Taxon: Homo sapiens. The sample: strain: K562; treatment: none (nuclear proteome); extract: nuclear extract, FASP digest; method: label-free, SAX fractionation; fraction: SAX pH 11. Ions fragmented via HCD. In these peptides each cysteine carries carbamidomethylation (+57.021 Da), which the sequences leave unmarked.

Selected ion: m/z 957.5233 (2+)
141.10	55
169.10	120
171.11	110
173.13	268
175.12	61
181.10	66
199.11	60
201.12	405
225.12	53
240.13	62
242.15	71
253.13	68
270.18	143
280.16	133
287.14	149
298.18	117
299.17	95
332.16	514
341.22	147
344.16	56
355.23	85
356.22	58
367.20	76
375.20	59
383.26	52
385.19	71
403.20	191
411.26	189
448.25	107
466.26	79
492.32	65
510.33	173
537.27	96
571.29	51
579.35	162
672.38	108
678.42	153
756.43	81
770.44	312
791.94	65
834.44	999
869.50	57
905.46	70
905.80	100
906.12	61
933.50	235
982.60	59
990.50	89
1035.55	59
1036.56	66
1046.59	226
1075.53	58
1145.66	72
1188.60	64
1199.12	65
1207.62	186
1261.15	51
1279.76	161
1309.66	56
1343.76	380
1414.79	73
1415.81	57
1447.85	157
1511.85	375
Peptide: SIMAPAPTVLVPTVSM[Oxidation]VGK
Estimated probability: 99%
Could also be: none in contention
Theoretical neutral mass: 1913.0366 Da
Explained intensity: 73%
Bonds covered: 10 of 18
Protein match: RNA-binding protein 25 (RBM25, P49756)
Position in protein: 45-63
Observed mass: 1913.032 Da
Stretches of unproven order: S1-I2, P7-T8, P12-V14, S15-K19
What each peak is: 834.44 y(8); 332.16 b(3); 201.12 b(2); 1343.76 y(13); 1511.85 y(15); 770.44 y(8)-CH4SO; 173.13 a(2); 933.50 y(9); 1046.59 y(10); 403.20 b(4); 411.26 int(PTVL); 510.33 int(PTVLV); 579.35 int(PAPTVL); 1279.76 y(13)-CH4SO; 1447.85 y(15)-CH4SO; 280.16 int(PTV-H2O); 169.10 int(AP); 298.18 int(PTV); 171.11 int(PT-CO); 672.38 y(13)^2; 537.27 y(5); 756.43 y(15)^2; 466.26 int(PAPTV); 367.20 int(PAPT); 1414.79 y(14); 1145.66 y(11); 385.19 b(4)-H2O; 181.10 int(PT-H2O); 791.94 y(16)^2; 240.13 int(APA); 199.11 int(PT); 375.20 a(4); 982.60 y(10)-CH4SO; 869.50 y(9)-CH4SO; 141.10 int(AP-CO); 571.29 b(6)